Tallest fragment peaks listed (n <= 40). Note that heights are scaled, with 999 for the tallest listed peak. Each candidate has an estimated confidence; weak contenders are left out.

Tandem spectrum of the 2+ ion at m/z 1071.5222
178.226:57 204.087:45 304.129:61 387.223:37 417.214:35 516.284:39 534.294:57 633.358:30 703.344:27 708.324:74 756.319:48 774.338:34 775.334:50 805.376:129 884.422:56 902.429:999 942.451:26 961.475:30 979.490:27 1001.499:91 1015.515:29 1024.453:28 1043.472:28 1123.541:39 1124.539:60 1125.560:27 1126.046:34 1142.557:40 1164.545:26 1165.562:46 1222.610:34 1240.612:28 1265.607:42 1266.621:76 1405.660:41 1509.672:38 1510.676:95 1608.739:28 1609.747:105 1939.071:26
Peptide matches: {"FSSLVVDETYVPPPFSDDK": 0.90}
PTMs: none
Monoisotopic mass: 2141.0205 Da
Explained intensity: 65%
Cleavages seen: 8 of 18
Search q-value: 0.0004
Observed mass: 2141.030 Da
Termini: one end was not made by the enzyme
Labelled peaks:
b3-H2O	304.129
internal SSLV	387.223
b4-H2O	417.214
b5-H2O	516.284
b5	534.294
b6	633.358
y6	708.324
y7	805.376
y8-H2O	884.422
y8	902.429
y9	1001.499
b10-H2O	1123.541
y10	1164.545
b11-H2O	1222.610
b11	1240.612
y11	1265.607
y13	1509.672
y14	1608.739

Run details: Proteins were cut into peptides with trypsin. Fragmentation was carried out by HCD, with Orbitrap Fusion Lumos as the instrument.